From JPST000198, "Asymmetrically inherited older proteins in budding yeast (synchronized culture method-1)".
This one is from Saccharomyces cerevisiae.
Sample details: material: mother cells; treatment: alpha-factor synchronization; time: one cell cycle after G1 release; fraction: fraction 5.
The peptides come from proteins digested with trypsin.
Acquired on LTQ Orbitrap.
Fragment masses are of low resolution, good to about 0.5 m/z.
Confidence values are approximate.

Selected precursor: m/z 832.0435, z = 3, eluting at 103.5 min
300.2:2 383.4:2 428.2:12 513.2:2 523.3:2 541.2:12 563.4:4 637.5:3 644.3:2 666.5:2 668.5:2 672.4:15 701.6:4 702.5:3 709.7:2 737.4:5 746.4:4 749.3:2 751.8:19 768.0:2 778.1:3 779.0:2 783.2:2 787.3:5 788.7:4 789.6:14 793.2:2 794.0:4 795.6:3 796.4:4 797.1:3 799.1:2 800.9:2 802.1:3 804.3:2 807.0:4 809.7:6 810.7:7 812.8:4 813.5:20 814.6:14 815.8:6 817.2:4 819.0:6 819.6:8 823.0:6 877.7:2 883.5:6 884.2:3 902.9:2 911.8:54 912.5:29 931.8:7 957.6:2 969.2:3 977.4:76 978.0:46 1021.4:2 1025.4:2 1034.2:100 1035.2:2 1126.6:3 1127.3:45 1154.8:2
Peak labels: 637.5 = y10^2, 737.4 = y12^2 +AE, 819.0 = y13^2 +Y, 883.5 = y14^2 +E, 911.8 = y15^2 +G, 977.4 = y16^2 +M, 1034.2 = y17^2 +I, 1127.3 = y18^2 +W, 751.8 = y18^3, 789.6 = y19^3 +L, 428.2 = b4, 541.2 = b5 +I, 672.4 = b6 +M, 1021.4 = b9 +GEY, 523.3 = b5-H2O
Best candidate: GALWIMGEYAEGESEIQHC(cam)WK
How sure: highly likely, 90%
Calculated monoisotopic mass: 2493.1093 Da
Mass error: -0.3 ppm
Intensity explained: 59%
Backbone bonds with an ion: 9 of 20
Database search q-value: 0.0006
Protein's organism: Saccharomyces cerevisiae
Stretches of unproven order: G1-A2, A10-E11, G12-K21